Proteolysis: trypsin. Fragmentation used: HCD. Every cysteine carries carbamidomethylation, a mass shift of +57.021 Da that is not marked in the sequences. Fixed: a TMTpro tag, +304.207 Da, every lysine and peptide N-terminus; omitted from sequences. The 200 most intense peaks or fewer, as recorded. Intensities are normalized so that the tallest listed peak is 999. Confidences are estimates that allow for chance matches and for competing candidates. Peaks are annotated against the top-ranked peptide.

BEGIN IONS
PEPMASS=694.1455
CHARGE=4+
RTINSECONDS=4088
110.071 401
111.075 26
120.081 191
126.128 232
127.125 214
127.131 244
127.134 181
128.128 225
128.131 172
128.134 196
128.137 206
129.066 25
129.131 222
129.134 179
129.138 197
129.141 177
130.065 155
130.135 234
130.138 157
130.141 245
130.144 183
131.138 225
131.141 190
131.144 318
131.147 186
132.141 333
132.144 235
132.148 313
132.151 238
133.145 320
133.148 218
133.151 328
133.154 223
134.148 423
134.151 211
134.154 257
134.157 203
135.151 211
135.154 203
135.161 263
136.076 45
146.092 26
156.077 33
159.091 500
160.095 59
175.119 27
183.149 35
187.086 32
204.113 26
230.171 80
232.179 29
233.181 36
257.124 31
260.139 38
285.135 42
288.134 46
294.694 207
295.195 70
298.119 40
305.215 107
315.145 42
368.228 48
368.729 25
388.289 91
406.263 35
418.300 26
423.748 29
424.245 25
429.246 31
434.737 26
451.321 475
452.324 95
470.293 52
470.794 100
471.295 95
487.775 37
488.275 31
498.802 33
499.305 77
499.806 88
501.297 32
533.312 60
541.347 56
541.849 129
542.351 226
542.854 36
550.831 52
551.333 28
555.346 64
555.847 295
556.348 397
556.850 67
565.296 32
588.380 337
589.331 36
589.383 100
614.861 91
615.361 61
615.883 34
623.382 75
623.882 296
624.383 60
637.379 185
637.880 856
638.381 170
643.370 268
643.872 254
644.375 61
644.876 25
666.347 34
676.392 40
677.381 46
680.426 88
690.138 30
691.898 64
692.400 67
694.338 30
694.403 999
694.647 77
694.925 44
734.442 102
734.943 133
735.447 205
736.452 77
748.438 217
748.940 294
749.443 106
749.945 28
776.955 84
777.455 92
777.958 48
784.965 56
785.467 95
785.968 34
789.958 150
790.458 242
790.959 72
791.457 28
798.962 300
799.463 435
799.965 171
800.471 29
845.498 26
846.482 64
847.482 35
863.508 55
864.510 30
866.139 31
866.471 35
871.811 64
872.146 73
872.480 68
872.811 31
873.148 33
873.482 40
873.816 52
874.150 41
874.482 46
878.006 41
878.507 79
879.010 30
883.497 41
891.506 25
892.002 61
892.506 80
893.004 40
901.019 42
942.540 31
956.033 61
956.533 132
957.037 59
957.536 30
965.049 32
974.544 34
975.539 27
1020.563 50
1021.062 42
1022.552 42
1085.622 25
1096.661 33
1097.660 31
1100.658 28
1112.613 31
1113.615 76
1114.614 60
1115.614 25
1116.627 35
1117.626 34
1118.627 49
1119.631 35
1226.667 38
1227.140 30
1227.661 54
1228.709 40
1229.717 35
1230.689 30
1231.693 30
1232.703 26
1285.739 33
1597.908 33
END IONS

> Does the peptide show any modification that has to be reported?
Nope.

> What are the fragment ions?
451.321 y1 +K, 588.380 y2 +H, 294.694 y2++, 735.447 y3 +F, 368.228 y3++, 863.508 y4 +Q, 589.331 y6++ +WQ, 406.263 b1 +T, 501.297 b6++, 1100.658 b7 +V, 550.831 b7++, 1228.709 b8 +Q, 614.861 b8++, 1285.739 b9 +G, 643.370 b9++, 691.898 b10++ +P, 748.438 b11++ +L, 798.962 b12++ +T, 892.002 b13++ +W, 956.033 b14++ +Q, 845.498 y4-H2O, 846.482 y4-NH3, 423.748 y4-NH3++, 974.544 y5-NH3, 487.775 y5-NH3++, 789.958 b12-H2O++, 790.458 b12-NH3++, 883.497 b13-NH3++, 257.124 internal QQ, 260.139 internal TW-CO, 285.135 internal FH, 288.134 internal TW, 315.145 internal WQ, 110.071 immonium H, 120.081 immonium F, 159.091 immonium W, 305.215 cleaved tag, 126.128 reporter ion, 127.125 reporter ion, 127.131 reporter ion, 127.134 reporter ion, 128.128 reporter ion, 128.131 reporter ion, 128.134 reporter ion, 128.137 reporter ion, 129.131 reporter ion, 129.134 reporter ion, 129.138 reporter ion, 129.141 reporter ion, 130.135 reporter ion, 130.138 reporter ion, 130.141 reporter ion, 130.144 reporter ion, 131.138 reporter ion, 131.141 reporter ion, 131.144 reporter ion, 131.147 reporter ion, 132.141 reporter ion, 132.144 reporter ion, 132.148 reporter ion, 132.151 reporter ion, 133.145 reporter ion, 133.148 reporter ion, 133.151 reporter ion, 133.154 reporter ion, 134.148 reporter ion, 134.151 reporter ion, 134.154 reporter ion, 134.157 reporter ion, 135.151 reporter ion, 135.154 reporter ion, 135.161 reporter ion, 111.075 immonium H isotope, 160.095 immonium W isotope, 295.195 y2++ isotope, 368.729 y3++ isotope, 452.324 y1 isotope, 488.275 y5-NH3++ isotope, 551.333 b7++ isotope, 589.383 y2 isotope, 615.361 b8++ isotope, 643.872 b9++ isotope, 644.375 b9++ 2nd isotope, 644.876 b9++ 3rd isotope, 692.400 b10++ isotope, 736.452 y3 isotope, 748.940 b11++ isotope, 749.443 b11++ 2nd isotope, 749.945 b11++ 3rd isotope, 790.959 b12-NH3++ isotope, 791.457 b12-NH3++ 2nd isotope, 799.463 b12++ isotope, 799.965 b12++ 2nd isotope, 800.471 b12++ 3rd isotope, 847.482 y4-NH3 isotope, 864.510 y4 isotope, 892.506 b13++ isotope, 893.004 b13++ 2nd isotope, 956.533 b14++ isotope, 957.037 b14++ 2nd isotope, 957.536 b14++ 3rd isotope, 975.539 y5-NH3 isotope, 1229.717 b8 isotope

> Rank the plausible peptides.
{"TVRPWGVQGPLTWQQFHK": 0.99}

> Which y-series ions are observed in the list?
y1, y2, y3, y4 and y6.

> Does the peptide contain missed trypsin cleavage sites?
None.